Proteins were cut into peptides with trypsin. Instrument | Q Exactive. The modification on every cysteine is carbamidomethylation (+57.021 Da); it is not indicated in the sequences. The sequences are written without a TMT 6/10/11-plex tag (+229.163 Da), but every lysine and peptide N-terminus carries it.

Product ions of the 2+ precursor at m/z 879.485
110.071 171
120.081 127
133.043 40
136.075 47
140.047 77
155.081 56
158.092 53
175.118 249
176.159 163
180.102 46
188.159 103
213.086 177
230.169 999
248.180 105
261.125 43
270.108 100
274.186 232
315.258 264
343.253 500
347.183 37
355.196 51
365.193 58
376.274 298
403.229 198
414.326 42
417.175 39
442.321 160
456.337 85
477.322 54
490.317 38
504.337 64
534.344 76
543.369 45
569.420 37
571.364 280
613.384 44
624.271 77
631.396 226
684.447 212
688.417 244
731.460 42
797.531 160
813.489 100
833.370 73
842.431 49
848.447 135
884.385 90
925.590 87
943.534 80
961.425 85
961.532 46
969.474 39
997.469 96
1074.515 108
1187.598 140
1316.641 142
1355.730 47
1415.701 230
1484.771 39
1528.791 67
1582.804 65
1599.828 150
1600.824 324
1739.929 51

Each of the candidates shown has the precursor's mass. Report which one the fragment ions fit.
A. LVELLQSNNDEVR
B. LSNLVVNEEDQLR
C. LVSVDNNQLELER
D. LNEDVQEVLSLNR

The answer is A.

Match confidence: near certain, 99%
Fragment ions: {"175.118": "y1", "274.186": "y2", "403.229": "y3", "833.370": "y7", "961.425": "y8", "1074.515": "y9", "1187.598": "y10", "1316.641": "y11", "1415.701": "y12", "343.253": "b1", "442.321": "b2", "571.364": "b3", "684.447": "b4", "797.531": "b5", "925.590": "b6", "1355.730": "b10", "1484.771": "b11", "158.092": "y1-NH3", "315.258": "a1", "414.326": "a2", "543.369": "a3", "230.169": "intact tag"}